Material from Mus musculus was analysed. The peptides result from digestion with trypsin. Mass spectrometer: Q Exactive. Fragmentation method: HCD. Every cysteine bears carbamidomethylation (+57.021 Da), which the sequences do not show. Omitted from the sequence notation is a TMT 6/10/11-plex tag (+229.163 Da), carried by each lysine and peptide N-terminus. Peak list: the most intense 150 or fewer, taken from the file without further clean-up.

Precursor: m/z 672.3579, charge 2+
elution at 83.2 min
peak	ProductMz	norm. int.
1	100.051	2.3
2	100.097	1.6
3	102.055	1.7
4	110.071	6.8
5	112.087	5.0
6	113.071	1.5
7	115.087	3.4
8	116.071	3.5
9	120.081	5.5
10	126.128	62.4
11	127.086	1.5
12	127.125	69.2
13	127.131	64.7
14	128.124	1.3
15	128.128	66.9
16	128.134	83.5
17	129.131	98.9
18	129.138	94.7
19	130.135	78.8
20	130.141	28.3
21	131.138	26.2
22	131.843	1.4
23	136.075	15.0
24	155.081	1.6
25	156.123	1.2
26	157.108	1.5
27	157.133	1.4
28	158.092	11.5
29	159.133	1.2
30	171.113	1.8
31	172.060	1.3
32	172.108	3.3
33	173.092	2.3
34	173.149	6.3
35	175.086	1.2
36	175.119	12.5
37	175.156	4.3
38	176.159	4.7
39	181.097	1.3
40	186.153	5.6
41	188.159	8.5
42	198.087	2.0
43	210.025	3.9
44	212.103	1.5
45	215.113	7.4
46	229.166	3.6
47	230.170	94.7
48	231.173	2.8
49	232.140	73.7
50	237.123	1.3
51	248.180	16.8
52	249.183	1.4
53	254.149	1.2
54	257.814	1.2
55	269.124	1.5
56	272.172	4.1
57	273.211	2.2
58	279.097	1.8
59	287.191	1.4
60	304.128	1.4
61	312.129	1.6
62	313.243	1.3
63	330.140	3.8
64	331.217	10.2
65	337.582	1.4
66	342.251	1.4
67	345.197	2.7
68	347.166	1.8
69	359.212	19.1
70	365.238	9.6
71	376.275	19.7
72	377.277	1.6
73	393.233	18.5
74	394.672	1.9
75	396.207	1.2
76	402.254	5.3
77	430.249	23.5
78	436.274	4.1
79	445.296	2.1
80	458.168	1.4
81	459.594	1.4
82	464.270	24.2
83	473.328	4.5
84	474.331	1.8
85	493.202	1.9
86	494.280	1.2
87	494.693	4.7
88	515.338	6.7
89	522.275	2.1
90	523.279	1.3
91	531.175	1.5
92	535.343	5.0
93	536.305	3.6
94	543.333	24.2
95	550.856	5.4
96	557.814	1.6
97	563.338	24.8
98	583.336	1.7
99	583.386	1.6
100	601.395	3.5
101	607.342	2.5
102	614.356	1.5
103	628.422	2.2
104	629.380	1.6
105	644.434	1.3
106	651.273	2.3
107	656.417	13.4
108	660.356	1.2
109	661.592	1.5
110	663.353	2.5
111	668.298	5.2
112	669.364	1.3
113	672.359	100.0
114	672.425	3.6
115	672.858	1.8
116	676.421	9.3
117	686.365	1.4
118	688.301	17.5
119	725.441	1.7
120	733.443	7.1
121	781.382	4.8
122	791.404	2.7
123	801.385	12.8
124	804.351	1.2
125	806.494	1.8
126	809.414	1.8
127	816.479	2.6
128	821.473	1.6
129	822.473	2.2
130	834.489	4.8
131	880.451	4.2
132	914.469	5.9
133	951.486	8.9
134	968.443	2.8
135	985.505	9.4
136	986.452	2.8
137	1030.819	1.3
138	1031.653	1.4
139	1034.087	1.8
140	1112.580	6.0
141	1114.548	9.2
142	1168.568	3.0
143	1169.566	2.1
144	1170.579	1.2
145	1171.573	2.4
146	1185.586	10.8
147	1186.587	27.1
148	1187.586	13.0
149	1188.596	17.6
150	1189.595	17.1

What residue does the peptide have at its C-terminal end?
R, arginine.

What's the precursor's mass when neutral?
By the relation M = (m/z − 1.00728) × 2, M is 1342.701 Da.

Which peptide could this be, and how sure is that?
YAVIGTYDGR
Confidence in the match: firm, 99%

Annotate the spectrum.
175.119: y1, 232.140: y2, 347.166: y3, 668.298: y6, 781.382: y7, 880.451: y8, 951.486: y9, 393.233: b1, 464.270: b2, 563.338: b3, 676.421: b4, 733.443: b5, 834.489: b6, 1112.580: b8, 157.108: y1-H2O, 158.092: y1-NH3, 215.113: y2-NH3, 330.140: y3-NH3, 493.202: y4-NH3, 651.273: y6-NH3, 816.479: b6-H2O, 365.238: a1, 436.274: a2, 535.343: a3, 806.494: a6, 663.353: precursor-H2O²⁺, 672.359: precursor²⁺, 112.087: R-NH3 immonium, 136.075: Y immonium, 230.170: intact tag, 126.128: reporter, 127.125: reporter, 127.131: reporter, 128.124: reporter, 128.128: reporter, 128.134: reporter, 129.131: reporter, 129.138: reporter, 130.135: reporter, 130.141: reporter, 131.138: reporter, 231.173: intact tag M+1, 672.858: precursor²⁺ M+1

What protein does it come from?
WD repeat-containing protein 44 (Wdr44, Q6NVE8), residues 708 to 717.

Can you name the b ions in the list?
b1, b2, b3, b4, b5, b6 and b8.

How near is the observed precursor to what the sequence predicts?
That is an error of -5.3 ppm, since the calculated m/z is 672.3615.

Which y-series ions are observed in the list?
y1, y2, y3, y6, y7, y8 and y9.